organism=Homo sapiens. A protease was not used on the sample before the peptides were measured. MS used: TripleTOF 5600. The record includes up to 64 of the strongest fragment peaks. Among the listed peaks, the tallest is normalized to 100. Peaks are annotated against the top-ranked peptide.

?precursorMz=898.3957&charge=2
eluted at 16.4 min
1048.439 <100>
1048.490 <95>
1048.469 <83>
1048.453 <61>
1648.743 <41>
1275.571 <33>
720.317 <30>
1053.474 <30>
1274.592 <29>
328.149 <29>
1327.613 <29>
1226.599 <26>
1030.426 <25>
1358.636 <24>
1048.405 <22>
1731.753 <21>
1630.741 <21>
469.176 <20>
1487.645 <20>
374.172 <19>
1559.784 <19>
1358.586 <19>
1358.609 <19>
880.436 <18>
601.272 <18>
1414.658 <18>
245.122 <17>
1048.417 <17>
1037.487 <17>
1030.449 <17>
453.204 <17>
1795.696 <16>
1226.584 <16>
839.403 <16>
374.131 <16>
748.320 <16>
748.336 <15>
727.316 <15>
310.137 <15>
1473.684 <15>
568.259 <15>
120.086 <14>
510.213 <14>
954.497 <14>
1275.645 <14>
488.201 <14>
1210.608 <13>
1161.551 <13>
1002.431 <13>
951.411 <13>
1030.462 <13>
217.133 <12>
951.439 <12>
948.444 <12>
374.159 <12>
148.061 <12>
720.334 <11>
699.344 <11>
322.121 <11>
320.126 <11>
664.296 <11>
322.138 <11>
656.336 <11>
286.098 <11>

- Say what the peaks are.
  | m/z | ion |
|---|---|
| 148.06 | y_1 |
| 322.12 | y_3 |
| 951.41 | y_9 |
| 1048.45 | y_10 |
| 1161.55 | y_11 |
| 1275.57 | y_12 |
| 374.17 | b_3 |
| 748.34 | b_6 |
| 1274.59 | b_11 |
| 1648.74 | b_15 |
| 1030.45 | y_10-H2O |
| 1327.61 | b_12-H2O |
| 664.30 | b_12-H2O++ |
| 1630.74 | b_15-H2O |
| 217.13 | a_2 |

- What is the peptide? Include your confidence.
  FPEM[+15.9949]NIPRTGDAESSE
ID confidence: 99%

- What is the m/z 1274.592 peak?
  For m/z 1274.592, the assignment is b_11: the first 11 residues (FPEMNIPRTGD), charge 1+.

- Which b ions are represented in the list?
  b3, b6, b11 and b15.

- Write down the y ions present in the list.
  y1, y3, y9, y10, y11 and y12.